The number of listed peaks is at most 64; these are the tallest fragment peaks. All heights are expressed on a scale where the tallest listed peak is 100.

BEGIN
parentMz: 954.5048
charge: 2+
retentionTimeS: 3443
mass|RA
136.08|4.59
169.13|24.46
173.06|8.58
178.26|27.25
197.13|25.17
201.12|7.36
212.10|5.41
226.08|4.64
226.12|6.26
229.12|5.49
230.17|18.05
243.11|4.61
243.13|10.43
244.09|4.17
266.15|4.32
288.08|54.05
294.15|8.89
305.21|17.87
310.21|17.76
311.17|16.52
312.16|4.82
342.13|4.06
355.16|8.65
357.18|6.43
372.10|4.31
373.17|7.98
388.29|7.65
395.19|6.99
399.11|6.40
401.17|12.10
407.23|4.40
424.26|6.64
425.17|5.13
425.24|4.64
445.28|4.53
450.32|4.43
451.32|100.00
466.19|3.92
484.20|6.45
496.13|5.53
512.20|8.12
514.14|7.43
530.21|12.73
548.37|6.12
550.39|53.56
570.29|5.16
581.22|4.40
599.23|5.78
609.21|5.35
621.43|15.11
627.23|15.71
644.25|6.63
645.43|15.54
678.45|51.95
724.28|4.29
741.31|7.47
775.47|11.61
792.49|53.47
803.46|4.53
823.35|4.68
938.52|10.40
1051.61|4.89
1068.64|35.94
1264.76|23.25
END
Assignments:
y_1	451.32
b_3	288.08
y_2	550.39
y_5	792.49
y_4	678.45
y_7	1068.64
internal PV	197.13
internal PV-CO	169.13
y_9	1264.76
whole tag	305.21
internal PVL	310.21
internal NPV	311.17
b_6-NH3	627.23
y_3	621.43
b_5	530.21
b_4	401.17
y_5-NH3	775.47
internal LE	243.13
y_6-NH3	938.52
b_2	173.06
b_5-H2O	512.20
a_4	373.17
b_7	741.31
internal DL-CO	201.12
internal NPVL	424.26
b_6	644.25
internal LEN	357.18
internal DL	229.12
internal NP	212.10
y_7-NH3	1051.61
b_8-NH3	823.35
internal EN-H2O	226.08
internal NGA	243.11
immonium Y	136.08
b_7-NH3	724.28
internal EN	244.09
Assignment: DGDLENPVLYNGAVK[TMTpro] (confidence 0.99)
Calculated mass: 1906.9961 Da
Error: -0.6 ppm
Intensity explained: 77%
Bonds covered: 12 of 14
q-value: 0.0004
Source protein: Endoplasmic reticulum resident protein 29 (Erp29, P57759)

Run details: The sample was prepared from Mus musculus. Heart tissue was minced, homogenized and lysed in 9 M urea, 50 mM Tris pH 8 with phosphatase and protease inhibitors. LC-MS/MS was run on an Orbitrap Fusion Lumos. The sample: material: heart. Digestion was done with trypsin. The fragmentation method was HCD, and the measurements were made on Orbitrap Fusion Lumos.